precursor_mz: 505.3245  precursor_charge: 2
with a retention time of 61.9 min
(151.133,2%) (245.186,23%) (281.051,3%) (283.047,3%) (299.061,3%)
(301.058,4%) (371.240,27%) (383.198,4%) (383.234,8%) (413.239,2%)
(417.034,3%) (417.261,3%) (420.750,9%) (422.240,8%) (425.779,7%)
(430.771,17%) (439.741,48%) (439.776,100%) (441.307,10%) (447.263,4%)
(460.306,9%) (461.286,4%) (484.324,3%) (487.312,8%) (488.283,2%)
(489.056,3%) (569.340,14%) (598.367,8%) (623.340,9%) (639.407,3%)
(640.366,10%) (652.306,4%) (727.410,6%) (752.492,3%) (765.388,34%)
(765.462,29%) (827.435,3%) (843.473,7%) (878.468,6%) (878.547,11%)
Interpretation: TRLPTPVLL
Assignment confidence: 99%
Other possibilities: -
Chemical formula: C47H84N12O12
Calculated monoisotopic mass: 1008.6332 Da
Cleavages seen: 5 of 8
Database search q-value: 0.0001
Taxon: Homo sapiens
Precursor neutral mass: 1008.634 Da
Order taken from the database: T1-R2, P4-T5, P6-V7
Peaks accounted for:
  245.19 y2
  371.24 b3
  383.23 b7^2
  430.77 b8-H2O^2
  439.78 b8^2
  441.31 y4
  569.34 b5
  639.41 y6
  752.49 y7
  765.46 b7
  878.55 b8
Probably mixed in: GLLENIPRV (2+), giving b4 413.24, y4 484.32, y5 598.37, b6 640.37, y6 727.41

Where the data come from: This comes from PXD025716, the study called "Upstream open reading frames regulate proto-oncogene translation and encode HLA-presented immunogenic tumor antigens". The sample was taken from Homo sapiens. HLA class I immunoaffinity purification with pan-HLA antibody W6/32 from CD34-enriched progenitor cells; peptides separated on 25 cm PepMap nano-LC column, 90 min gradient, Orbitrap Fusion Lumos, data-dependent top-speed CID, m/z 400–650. No protease step here; the peptides were measured undigested. The spectra were recorded with CID fragmentation.